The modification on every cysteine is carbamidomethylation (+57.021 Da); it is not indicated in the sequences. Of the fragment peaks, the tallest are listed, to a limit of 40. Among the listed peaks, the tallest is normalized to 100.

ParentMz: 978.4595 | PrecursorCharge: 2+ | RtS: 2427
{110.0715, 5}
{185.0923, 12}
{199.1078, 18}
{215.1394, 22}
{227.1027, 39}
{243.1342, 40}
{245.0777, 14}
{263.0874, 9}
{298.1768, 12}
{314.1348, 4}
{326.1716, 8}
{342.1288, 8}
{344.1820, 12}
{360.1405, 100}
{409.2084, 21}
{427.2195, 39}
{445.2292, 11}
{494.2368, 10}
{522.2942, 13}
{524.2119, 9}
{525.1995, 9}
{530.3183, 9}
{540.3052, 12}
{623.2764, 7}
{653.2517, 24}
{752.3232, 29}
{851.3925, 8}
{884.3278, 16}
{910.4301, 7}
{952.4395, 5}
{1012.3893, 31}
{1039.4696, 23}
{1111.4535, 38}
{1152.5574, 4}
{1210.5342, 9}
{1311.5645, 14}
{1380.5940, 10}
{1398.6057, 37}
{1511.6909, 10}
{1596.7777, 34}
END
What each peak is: 110.07 immonium H, 199.11 internal EP-CO, 215.14 a2, 227.10 internal EP, 243.13 b2, 245.08 y2-H2O, 263.09 y2, 326.17 b3-H2O, 342.13 y3-H2O, 344.18 b3, 360.14 y3, 427.22 b4-H2O, 445.23 b4, 540.31 b5-H2O, 884.33 y7, 1012.39 y9, 1111.45 y10, 1210.53 y11, 1311.56 y12, 1380.59 y13-H2O, 1398.61 y13, 1511.69 y14, 1596.78 b15
First choice: LETTISTVVGAHEEEPED
Confidence: 99%
Modified residues: none
Theoretical neutral mass: 1954.9007 Da
Precursor error: +1.9 ppm
Share of listed intensity explained: 72%
Cleavages seen: 11 of 17

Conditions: Sample source (organism): Homo sapiens. Fragmentation mode: HCD.